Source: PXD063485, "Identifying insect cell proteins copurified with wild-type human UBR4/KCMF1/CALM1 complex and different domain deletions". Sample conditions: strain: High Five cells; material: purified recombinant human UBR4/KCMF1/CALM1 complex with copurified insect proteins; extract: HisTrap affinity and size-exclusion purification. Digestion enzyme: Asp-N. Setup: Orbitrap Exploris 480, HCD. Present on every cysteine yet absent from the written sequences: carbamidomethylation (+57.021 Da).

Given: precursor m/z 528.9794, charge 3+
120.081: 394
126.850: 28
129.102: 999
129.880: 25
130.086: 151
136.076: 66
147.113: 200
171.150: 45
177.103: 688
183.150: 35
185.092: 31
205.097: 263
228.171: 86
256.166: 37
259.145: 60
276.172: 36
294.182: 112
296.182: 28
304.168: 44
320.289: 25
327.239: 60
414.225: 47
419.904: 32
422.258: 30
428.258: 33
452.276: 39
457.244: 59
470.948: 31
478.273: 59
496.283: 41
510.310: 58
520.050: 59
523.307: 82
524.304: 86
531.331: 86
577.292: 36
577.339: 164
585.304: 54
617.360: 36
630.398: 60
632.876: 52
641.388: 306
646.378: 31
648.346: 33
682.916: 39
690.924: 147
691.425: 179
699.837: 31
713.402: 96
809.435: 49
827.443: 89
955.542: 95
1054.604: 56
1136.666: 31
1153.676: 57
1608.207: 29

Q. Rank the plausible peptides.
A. GFVKVVKNKQYFK (99%)

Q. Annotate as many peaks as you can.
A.
120.081	immonium F
129.102	y(1)-H2O
130.086	y(1)-NH3
136.076	immonium Y
147.113	y(1)
177.103	a(2)
205.097	b(2)
228.171	internal VK
276.172	a(3)
294.182	y(2)
304.168	b(3)
327.239	internal VKV
414.225	y(6)^2
428.258	b(8)-NH3^2
457.244	y(3)
478.273	y(7)^2
523.307	parent-NH3^3
531.331	b(5)
577.339	y(9)^2
585.304	y(4)
630.398	b(6)
632.876	y(10)-NH3^2
641.388	y(10)^2
646.378	b(11)^2
690.924	y(11)^2
691.425	y(11)^2 isotope
713.402	y(5)
827.443	y(6)
955.542	y(7)
1054.604	y(8)
1153.676	y(9)

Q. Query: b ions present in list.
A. b2, b3, b5, b6 and b11.